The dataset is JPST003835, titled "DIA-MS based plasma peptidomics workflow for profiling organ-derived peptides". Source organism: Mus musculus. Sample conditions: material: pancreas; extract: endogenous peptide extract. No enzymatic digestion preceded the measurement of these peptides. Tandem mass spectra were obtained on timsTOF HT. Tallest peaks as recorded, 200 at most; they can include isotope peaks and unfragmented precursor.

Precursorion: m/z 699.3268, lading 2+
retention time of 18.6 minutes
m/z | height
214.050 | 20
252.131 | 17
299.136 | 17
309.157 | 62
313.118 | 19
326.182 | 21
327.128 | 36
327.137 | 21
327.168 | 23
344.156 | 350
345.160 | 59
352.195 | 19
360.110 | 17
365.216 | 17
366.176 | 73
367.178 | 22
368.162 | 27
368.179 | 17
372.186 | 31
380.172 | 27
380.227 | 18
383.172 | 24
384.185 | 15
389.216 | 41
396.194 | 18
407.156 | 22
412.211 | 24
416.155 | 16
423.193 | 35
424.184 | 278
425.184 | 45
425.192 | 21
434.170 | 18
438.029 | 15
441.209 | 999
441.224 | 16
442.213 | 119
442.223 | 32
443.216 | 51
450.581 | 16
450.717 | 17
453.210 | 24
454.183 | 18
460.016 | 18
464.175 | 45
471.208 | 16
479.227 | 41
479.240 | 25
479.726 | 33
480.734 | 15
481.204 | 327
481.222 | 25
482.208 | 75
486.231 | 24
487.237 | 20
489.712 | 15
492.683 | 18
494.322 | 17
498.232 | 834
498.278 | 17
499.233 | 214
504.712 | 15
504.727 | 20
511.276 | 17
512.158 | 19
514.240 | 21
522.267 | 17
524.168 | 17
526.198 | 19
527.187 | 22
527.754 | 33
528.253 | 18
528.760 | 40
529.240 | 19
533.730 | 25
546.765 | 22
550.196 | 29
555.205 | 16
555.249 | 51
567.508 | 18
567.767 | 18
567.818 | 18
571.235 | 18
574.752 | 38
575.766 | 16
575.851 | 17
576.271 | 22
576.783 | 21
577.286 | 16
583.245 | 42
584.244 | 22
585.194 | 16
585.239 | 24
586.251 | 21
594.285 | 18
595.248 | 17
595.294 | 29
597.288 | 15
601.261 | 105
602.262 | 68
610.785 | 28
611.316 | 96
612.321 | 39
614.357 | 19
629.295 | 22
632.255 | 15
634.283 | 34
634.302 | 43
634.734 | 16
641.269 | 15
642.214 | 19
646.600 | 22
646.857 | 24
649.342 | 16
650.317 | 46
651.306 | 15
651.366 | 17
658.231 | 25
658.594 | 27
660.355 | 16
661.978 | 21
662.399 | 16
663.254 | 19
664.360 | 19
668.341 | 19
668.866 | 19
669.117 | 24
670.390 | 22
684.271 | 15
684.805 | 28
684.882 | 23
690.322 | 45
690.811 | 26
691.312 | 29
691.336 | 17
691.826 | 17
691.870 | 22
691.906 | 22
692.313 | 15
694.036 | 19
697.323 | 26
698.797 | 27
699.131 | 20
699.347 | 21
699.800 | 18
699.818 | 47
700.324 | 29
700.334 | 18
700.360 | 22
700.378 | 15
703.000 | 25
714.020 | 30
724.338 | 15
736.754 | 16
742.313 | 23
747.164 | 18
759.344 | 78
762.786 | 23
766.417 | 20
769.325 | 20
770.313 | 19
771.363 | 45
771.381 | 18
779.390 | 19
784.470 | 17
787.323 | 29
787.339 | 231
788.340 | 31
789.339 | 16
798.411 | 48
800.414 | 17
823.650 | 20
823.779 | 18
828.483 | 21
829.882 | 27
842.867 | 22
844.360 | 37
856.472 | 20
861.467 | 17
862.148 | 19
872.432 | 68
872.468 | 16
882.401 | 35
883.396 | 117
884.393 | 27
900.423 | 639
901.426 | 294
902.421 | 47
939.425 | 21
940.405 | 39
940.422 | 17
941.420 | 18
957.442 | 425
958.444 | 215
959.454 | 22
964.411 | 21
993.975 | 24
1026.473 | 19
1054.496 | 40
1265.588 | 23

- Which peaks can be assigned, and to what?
  344.156 -> y3, 441.209 -> y4, 498.232 -> y5, 611.316 -> y6, 1026.473 -> y9, 372.186 -> b3, 486.231 -> b4, 601.261 -> b5, 787.339 -> b6, 900.423 -> b7, 450.717 -> b7 2+, 957.442 -> b8, 479.227 -> b8 2+, 1054.496 -> b9, 527.754 -> b9 2+, 576.271 -> b10 2+, 1265.588 -> b11, 327.128 -> y3-NH3, 424.184 -> y4-NH3, 481.204 -> y5-NH3, 594.285 -> y6-NH3, 583.245 -> b5-H2O, 769.325 -> b6-H2O, 770.313 -> b6-NH3, 882.401 -> b7-H2O, 883.396 -> b7-NH3, 939.425 -> b8-H2O, 940.405 -> b8-NH3, 567.767 -> b10-NH3 2+, 759.344 -> a6, 872.432 -> a7, 690.322 -> prec-H2O 2+, 690.811 -> prec-NH3 2+, 309.157 -> internal PPN, 365.216 -> internal IGPP, 366.176 -> internal GPPN, 416.155 -> internal NDW, 529.240 -> internal NDWI, 345.160 -> y3 isotope, 367.178 -> internal GPPN isotope, 425.184 -> y4-NH3 isotope, 442.213 -> y4 isotope, 443.216 -> y4 2nd isotope, 479.726 -> b8 2+ isotope, 482.208 -> y5-NH3 isotope, 499.233 -> y5 isotope, 528.253 -> b9 2+ isotope, 584.244 -> b5-H2O isotope, 602.262 -> b5 isotope, 612.321 -> y6 isotope, 691.312 -> prec-NH3 2+ isotope, 788.340 -> b6 isotope, 789.339 -> b6 2nd isotope, 884.393 -> b7-NH3 isotope, 901.426 -> b7 isotope, 940.422 -> b8-H2O isotope, 941.420 -> b8-H2O 2nd isotope, 958.444 -> b8 isotope, 959.454 -> b8 2nd isotope

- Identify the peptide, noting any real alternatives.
  KDQNDWIGPPNN
Assignment confidence: almost certain